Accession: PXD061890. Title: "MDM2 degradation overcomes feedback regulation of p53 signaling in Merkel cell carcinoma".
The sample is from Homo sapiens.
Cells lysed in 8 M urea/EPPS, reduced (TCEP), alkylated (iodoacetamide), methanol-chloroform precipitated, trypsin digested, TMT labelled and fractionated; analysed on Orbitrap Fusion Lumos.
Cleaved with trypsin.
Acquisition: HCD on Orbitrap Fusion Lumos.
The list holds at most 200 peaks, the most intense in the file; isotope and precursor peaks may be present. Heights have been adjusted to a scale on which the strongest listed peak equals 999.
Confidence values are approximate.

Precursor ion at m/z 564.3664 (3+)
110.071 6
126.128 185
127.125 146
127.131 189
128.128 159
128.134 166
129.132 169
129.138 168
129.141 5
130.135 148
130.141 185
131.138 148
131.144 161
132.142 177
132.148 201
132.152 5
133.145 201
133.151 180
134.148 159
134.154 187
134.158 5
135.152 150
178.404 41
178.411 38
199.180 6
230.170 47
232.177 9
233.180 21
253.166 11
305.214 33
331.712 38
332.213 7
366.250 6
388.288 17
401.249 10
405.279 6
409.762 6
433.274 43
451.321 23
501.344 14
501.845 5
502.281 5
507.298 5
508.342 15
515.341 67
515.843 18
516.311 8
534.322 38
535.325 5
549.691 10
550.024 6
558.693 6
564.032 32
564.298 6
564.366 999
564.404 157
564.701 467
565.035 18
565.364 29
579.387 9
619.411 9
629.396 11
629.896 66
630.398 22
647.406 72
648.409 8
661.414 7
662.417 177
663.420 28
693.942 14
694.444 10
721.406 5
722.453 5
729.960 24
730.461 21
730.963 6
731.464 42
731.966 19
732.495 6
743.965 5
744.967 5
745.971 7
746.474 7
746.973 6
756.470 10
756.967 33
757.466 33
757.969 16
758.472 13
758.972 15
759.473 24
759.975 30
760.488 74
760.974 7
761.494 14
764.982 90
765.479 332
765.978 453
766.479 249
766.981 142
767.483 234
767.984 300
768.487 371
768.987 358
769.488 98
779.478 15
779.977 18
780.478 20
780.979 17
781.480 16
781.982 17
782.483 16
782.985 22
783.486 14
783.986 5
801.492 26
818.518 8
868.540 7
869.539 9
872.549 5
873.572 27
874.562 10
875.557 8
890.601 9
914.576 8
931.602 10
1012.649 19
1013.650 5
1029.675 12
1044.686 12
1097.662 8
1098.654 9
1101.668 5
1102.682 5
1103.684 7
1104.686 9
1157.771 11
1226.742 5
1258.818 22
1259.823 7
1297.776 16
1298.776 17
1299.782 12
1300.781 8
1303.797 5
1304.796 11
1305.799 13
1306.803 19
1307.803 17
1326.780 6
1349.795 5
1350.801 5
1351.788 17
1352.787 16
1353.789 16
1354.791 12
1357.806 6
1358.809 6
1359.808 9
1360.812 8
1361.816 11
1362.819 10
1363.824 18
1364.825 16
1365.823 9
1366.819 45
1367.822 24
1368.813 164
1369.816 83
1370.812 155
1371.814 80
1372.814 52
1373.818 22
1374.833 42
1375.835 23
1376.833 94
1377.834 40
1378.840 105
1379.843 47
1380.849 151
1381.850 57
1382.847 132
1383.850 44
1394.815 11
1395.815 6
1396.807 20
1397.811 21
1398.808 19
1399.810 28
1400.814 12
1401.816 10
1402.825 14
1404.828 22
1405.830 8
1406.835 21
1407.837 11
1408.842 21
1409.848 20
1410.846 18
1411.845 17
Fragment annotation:
| m/z | ion |
|---|---|
| 126.13 | reporter ion |
| 127.13 | reporter ion |
| 127.13 | reporter ion |
| 128.13 | reporter ion |
| 128.13 | reporter ion |
| 129.13 | reporter ion |
| 129.14 | reporter ion |
| 129.14 | reporter ion |
| 130.14 | reporter ion |
| 130.14 | reporter ion |
| 131.14 | reporter ion |
| 131.14 | reporter ion |
| 132.14 | reporter ion |
| 132.15 | reporter ion |
| 132.15 | reporter ion |
| 133.15 | reporter ion |
| 133.15 | reporter ion |
| 134.15 | reporter ion |
| 134.15 | reporter ion |
| 134.16 | reporter ion |
| 135.15 | reporter ion |
| 305.21 | tag ion |
| 331.71 | y4++ |
| 332.21 | y4++ iso1 |
| 401.25 | y5-NH3++ |
| 405.28 | a1 |
| 409.76 | y5++ |
| 433.27 | b1 |
| 451.32 | y1 |
| 508.34 | y2 |
| 515.34 | b6++ |
| 515.84 | b6++ iso1 |
| 516.31 | b2-H2O |
| 534.32 | b2 |
| 535.33 | b2 iso1 |
| 558.69 | parent-NH3+++ |
| 564.37 | parent+++ |
| 564.70 | parent+++ iso1 |
| 565.04 | parent+++ iso2 |
| 565.36 | parent+++ iso3 |
| 579.39 | y8++ |
| 619.41 | a3 |
| 629.40 | b3-H2O |
| 647.41 | b3 |
| 648.41 | b3 iso1 |
| 662.42 | y4 |
| 663.42 | y4 iso1 |
| 732.50 | a4 |
| 760.49 | b4 |
| 761.49 | b4 iso1 |
| 801.49 | y5-NH3 |
| 818.52 | y5 |
| 873.57 | b5 |
| 914.58 | y6-NH3 |
| 931.60 | y6 |
| 1012.65 | b6-NH3 |
| 1013.65 | b6-NH3 iso1 |
| 1029.68 | b6 |
| 1044.69 | y7 |
| 1157.77 | y8 |
| 1258.82 | y9 |
| 1259.82 | y9 iso1 |
Peptide candidates:
1) (tmtpro)-QTLLLRPGGK(tmtpro) - high, 99%
Mods: a TMTpro tag on the N-terminus and a TMTpro tag on K10
Monoisotopic mass: 1690.0751 Da
Error: +1.4 ppm
Explained intensity: 49%
Cleavages seen: 8 of 9
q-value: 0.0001
Protein: CCAAT/enhancer-binding protein zeta (CEBPZ, Q03701)
Protein's organism: Homo sapiens
Precursor neutral mass: 1690.077 Da